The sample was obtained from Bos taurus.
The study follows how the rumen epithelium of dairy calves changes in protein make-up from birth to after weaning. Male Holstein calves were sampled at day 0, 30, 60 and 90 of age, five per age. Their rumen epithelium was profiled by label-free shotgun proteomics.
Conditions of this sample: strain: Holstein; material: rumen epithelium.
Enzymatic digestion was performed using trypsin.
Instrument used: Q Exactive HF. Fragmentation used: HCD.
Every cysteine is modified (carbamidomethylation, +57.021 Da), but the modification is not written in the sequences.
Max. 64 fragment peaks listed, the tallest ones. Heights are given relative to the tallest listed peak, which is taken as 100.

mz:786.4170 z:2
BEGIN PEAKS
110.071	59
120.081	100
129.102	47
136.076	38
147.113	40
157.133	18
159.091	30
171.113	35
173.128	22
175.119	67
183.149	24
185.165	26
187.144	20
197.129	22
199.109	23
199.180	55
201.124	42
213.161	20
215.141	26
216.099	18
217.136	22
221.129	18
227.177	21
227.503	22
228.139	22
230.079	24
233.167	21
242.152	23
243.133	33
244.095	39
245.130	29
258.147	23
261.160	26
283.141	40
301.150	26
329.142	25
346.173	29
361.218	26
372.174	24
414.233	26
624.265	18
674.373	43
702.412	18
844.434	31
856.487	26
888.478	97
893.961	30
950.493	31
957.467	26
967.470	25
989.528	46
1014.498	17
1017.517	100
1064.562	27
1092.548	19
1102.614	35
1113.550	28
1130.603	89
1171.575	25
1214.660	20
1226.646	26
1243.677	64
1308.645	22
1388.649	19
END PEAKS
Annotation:
175.119,y1
361.218,y3
702.412,y6
888.478,y8
1017.517,y9
1130.603,y10
1243.677,y11
230.079,b3
329.142,b4
1226.646,y11-NH3
301.150,a4
Proposed peptide: GDGVLLEGELLDVSR
Estimated probability: 99%
Mods: none
Calculated monoisotopic mass: 1570.8203 Da
Share of listed intensity explained: 26%
Bonds covered: 8 of 14
From protein: Arpin (ARPIN, Q17QU3)
Residues: 32-46
Taxon: Bos taurus
Precursor neutral mass: 1570.819 Da